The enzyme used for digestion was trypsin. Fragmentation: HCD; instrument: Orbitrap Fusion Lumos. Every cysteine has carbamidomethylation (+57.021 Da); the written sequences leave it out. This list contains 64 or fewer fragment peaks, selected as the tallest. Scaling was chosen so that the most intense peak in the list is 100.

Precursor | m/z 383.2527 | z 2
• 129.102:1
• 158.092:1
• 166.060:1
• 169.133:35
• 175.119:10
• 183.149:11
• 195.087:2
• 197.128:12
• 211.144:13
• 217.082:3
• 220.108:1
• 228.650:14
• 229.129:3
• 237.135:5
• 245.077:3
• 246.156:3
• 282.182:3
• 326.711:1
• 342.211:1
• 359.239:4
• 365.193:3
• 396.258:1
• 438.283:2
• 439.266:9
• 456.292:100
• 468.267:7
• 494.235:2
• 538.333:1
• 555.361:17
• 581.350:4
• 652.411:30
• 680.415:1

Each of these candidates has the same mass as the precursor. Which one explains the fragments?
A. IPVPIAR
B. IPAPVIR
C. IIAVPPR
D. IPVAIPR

Option A.

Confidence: 99%
Matched peaks:
158.092  y1-NH3+
169.133  internal PV-CO
175.119  y1+
183.149  a2+
197.128  internal PV
211.144  b2+
228.650  y4++
229.129  y2-NH3+
246.156  y2+
282.182  internal PIA
326.711  y6++
342.211  y3-NH3+
359.239  y3+
438.283  y4-H2O+
439.266  y4-NH3+
456.292  y4+
538.333  y5-NH3+
555.361  y5+
652.411  y6+